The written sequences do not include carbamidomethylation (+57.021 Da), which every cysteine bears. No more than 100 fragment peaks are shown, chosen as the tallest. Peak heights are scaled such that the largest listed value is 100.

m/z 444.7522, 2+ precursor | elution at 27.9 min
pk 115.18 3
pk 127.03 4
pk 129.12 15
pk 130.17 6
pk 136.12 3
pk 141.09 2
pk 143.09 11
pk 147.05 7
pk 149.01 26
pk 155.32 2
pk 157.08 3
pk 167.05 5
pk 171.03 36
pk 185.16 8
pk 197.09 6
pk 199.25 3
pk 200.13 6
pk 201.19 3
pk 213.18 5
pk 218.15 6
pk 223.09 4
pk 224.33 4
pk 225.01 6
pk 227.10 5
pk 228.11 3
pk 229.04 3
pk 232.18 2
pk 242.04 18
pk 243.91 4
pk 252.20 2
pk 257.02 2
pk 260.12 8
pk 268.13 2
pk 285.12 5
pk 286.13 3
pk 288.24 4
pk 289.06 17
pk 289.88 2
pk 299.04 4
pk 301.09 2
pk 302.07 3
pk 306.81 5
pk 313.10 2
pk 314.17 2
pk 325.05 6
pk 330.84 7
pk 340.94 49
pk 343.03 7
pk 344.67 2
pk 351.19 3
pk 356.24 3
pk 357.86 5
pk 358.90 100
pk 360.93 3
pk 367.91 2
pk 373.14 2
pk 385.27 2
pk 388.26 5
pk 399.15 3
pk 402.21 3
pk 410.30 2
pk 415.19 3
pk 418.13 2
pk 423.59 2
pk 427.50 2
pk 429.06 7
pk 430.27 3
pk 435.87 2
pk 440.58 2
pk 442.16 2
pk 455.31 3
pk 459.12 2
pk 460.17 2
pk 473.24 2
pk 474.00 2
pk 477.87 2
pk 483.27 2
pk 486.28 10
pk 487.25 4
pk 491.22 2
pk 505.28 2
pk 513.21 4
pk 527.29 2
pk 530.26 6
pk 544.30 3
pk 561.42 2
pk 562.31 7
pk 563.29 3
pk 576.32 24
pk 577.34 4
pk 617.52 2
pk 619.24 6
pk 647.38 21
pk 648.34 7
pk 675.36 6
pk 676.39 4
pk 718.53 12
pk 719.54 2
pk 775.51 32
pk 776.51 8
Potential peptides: {"LGAAMGVAAK": "99%"}
Calculated mass: 887.4899 Da; Precursor mass error: -0.0 ppm; Bond coverage: 7 of 9; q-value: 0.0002; Protein: Transaldolase (tal, A0AAX3WE21); Location: 617-626; Organism: Methylorubrum extorquens; Residues whose order the peaks leave open: M5-V7
Matched peaks:
y1 +K	147.05
y2 +A	218.15
y3 +A	289.06
y6 +MGV	576.32
y7 +A	647.38
y8 +A	718.53
y9 +G	775.51
b2 +LG	171.03
b3 +A	242.04
y1-H2O	129.12
a2	143.09
a4	285.12
y6 13C	577.34
y7 13C	648.34
y8 13C	719.54
y9 13C	776.51

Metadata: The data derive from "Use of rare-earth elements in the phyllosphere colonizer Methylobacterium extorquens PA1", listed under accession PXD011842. Origin (species): Methylorubrum extorquens PA1. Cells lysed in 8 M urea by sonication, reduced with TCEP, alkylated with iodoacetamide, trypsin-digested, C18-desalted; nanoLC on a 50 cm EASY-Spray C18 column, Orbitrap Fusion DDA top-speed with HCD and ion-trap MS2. Experimental condition: strain: PA1; material: bacterial cells; setting: in planta (Arabidopsis thaliana phyllosphere). The proteins had been digested by trypsin. Mass spectrometer: Orbitrap Fusion. Fragmentation method: HCD. The fragment scans are low resolution (about ±0.5 m/z).